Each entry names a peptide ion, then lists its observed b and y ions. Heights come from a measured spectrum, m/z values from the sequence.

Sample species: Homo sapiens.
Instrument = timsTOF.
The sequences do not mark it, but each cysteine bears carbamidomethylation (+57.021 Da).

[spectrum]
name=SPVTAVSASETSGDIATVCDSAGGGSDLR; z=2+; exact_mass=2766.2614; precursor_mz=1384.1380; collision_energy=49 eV
284.160 ... 72.3% "b3"
555.314 ... 60.3% "b6"
661.326 ... 90.4% "y7"
732.363 ... 59.0% "y8"
800.415 ... 32.5% "b9"
929.457 ... 56.6% "b10"
1030.505 ... 66.3% "b11"
1094.453 ... 100.0% "y11"
1117.537 ... 42.2% "b12"
1294.569 ... 37.4% "y13"

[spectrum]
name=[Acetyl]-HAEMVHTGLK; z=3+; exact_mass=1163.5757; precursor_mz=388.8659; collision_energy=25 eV
251.114 ... 32.9% "b2"
317.218 ... 100.0% "y3"
374.166 ... 60.2% "b6 2+"
380.156 ... 19.9% "b3"
418.266 ... 46.3% "y4"
424.690 ... 47.2% "b7 2+"
453.200 ... 45.4% "b8 2+"
509.742 ... 44.4% "b9 2+"
511.197 ... 63.9% "b4"
555.325 ... 45.4% "y5"
610.265 ... 12.5% "b5"
654.393 ... 23.6% "y6"
785.434 ... 61.1% "y7"

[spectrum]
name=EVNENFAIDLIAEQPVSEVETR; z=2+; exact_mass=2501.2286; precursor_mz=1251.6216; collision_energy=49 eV
472.204 ... 77.4% "b4"
504.278 ... 67.6% "y4"
586.247 ... 42.2% "b5"
633.320 ... 84.3% "y5"
720.352 ... 72.6% "y6"
733.315 ... 99.0% "b6"
804.352 ... 100.0% "b7"
916.473 ... 45.1% "y8"
917.436 ... 57.9% "b8"
1032.463 ... 38.2% "b9"
1044.532 ... 48.0% "y9"
1145.547 ... 46.1% "b10"
1173.575 ... 32.3% "y10"
1244.612 ... 97.1% "y11"
1258.631 ... 46.1% "b11"
1458.711 ... 34.3% "b13"
1470.780 ... 54.9% "y13"
1585.807 ... 22.5% "y14"
1586.770 ... 58.8% "b14"

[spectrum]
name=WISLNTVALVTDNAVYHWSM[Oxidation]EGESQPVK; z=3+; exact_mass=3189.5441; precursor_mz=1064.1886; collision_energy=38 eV
343.234 ... 71.4% "y3"
387.203 ... 47.1% "b3"
500.287 ... 58.0% "b4"
558.325 ... 96.6% "y5"
614.330 ... 36.1% "b5"
687.367 ... 52.9% "y6"
715.377 ... 68.9% "b6"
814.446 ... 27.7% "b7"
846.888 ... 67.2% "y14 2+"
885.483 ... 50.4% "b8"
998.567 ... 47.9% "b9"
1047.465 ... 58.8% "y18 2+"
1097.000 ... 58.0% "y19 2+"
1097.635 ... 74.8% "b10"
1107.499 ... 42.8% "y10"
1153.542 ... 63.0% "y20 2+"
1189.060 ... 40.3% "y21 2+"
1360.637 ... 51.3% "b24 2+"
1402.682 ... 100.0% "y25 2+"
1424.666 ... 38.6% "b25 2+"
1430.637 ... 34.4% "y12"
1446.198 ... 79.0% "y26 2+"

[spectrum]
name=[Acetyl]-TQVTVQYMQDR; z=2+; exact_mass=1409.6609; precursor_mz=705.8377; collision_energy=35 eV
272.124 ... 58.0% "b2"
472.240 ... 76.6% "b4"
549.245 ... 100.0% "y4"
712.308 ... 92.6% "y5"
840.367 ... 65.4% "y6"
939.435 ... 95.1% "y7"
1040.483 ... 87.6% "y8"
1139.551 ... 70.4% "y9"

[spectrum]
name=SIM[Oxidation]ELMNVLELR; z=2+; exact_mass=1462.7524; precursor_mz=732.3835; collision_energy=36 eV
288.203 ... 67.9% "y2"
477.201 ... 45.5% "b4"
530.330 ... 100.0% "y4"
590.285 ... 32.2% "b5"
629.398 ... 56.2% "y5"
743.441 ... 43.8% "y6"
874.482 ... 89.3% "y7"
987.566 ... 75.0% "y8"
1116.608 ... 47.3% "y9"

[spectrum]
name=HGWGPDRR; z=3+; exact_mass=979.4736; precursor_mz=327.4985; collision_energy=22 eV
300.664 ... 95.8% "y5 2+"
422.215 ... 100.0% "y7 2+"
438.188 ... 66.2% "b4"
446.247 ... 22.1% "y3"
543.300 ... 40.0% "y4"
600.321 ... 50.3% "y5"

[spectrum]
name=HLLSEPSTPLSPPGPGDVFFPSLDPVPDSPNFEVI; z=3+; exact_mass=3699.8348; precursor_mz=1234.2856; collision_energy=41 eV
360.213 ... 67.8% "y3"
507.281 ... 84.4% "y4"
621.324 ... 31.1% "y5"
718.377 ... 44.4% "y6"
805.409 ... 46.7% "y7"
865.441 ... 75.6% "b8"
964.991 ... 46.7% "b19 2+"
1017.489 ... 57.8% "y9"
1038.526 ... 97.8% "b20 2+"
1075.578 ... 41.1% "b10"
1162.610 ... 76.7% "b11"
1187.110 ... 68.9% "b23 2+"
1244.623 ... 100.0% "b24 2+"
1342.684 ... 96.7% "b26 2+"

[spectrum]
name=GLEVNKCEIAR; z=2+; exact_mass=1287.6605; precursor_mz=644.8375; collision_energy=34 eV
300.155 ... 90.2% "b3"
359.240 ... 87.8% "y3"
488.283 ... 91.8% "y4"
648.313 ... 74.8% "y5"
776.408 ... 40.6% "y6"
890.451 ... 78.9% "y7"
930.435 ... 40.6% "b8"
989.520 ... 40.6% "y8"
1114.556 ... 42.3% "b10"
1118.562 ... 100.0% "y9"